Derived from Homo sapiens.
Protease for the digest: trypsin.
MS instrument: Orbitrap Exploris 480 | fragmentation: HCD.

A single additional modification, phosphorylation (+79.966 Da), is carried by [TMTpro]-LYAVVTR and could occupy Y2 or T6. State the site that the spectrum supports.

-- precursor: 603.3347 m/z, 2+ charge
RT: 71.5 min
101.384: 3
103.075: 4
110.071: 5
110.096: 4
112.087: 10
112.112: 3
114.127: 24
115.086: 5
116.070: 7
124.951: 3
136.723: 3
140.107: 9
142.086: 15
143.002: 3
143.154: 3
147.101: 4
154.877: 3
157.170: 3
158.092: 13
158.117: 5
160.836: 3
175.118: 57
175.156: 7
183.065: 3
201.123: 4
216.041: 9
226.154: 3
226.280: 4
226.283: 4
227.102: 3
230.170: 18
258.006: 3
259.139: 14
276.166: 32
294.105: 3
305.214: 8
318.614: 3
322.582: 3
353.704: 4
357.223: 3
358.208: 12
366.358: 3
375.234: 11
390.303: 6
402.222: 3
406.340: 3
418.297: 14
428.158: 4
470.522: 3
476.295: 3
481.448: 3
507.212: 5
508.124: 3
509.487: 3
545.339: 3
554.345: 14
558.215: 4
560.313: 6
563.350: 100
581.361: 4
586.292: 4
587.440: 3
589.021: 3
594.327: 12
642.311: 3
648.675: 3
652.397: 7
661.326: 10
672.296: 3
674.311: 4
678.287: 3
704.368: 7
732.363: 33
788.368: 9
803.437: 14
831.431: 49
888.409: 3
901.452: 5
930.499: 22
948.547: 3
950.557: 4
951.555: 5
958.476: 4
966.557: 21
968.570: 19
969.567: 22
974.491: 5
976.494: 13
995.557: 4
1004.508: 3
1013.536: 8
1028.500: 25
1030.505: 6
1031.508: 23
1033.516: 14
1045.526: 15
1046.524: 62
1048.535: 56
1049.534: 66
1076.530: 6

site: Y2 | peptide: [TMTpro]-LY[Phospho]AVVTR. The modification must be on Y2, not on T6, to fit y2 at 276.166, b3 at 732.363 and b4 at 831.431.

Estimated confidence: secure
Assignments: 175.118: y1, 276.166: y2, 375.234: y3, 545.339: y5, 788.368: y6, 418.297: b1, 661.326: b2, 732.363: b3, 831.431: b4, 930.499: b5, 158.092: y1-NH3, 259.139: y2-NH3, 357.223: y3-H2O, 358.208: y3-NH3, 1013.536: b6-H2O, 390.303: a1, 704.368: a3, 803.437: a4, 554.345: precursor-H3PO4++, 594.327: precursor-H2O++, 112.087: imm(R-NH3), 216.041: imm(Y(ph)), 305.214: whole tag